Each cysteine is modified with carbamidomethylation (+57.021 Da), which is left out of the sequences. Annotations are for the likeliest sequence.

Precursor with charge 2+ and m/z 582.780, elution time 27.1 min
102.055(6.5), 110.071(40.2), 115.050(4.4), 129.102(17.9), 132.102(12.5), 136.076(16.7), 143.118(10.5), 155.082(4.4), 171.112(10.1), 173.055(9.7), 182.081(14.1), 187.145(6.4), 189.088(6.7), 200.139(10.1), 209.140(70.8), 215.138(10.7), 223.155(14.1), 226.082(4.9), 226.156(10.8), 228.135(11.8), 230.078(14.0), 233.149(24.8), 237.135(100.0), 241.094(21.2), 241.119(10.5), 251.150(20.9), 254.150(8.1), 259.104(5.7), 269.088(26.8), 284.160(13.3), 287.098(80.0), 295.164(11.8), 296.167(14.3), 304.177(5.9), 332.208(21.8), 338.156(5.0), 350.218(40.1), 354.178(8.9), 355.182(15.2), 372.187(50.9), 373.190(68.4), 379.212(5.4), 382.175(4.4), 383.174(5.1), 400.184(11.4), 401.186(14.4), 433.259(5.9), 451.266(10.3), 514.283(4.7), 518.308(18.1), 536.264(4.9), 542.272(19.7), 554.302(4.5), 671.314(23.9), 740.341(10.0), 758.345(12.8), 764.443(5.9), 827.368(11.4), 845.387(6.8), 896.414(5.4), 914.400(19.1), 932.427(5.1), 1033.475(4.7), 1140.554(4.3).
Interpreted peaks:
132.102,y1
233.149,y2
914.400,y9
251.150,b2
379.212,b4
542.272,b5
671.314,b6
758.345,b7
845.387,b8
215.138,y2-H2O
304.177,b3-H2O
740.341,b7-H2O
827.368,b8-H2O
223.155,a2
102.055,imm E
110.071,imm H
136.076,imm Y
Sequences that fit:
* HLAGYESSSTL (very strong)
PTMs: none | Theoretical neutral mass: 1163.5459 Da | Explained intensity: 24% | Cleavages seen: 8 of 10 | Taxon: Homo sapiens | Order taken from the database: H1-L2, A3-G4

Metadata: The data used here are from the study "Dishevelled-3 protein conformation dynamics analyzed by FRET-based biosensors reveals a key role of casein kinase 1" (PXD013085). The sample derives from Homo sapiens. Sample conditions: strain: HEK293; material: immunoprecipitated FLAG-DVL3 gel band from cells; genotype: FLAG-DVL3 overexpression; extract: in-gel trypsin/chymotrypsin digest, unenriched; method: nanoLC-MS/MS DDA HCD, 65 min gradient. Protease: trypsin. Spectra were acquired by HCD fragmentation.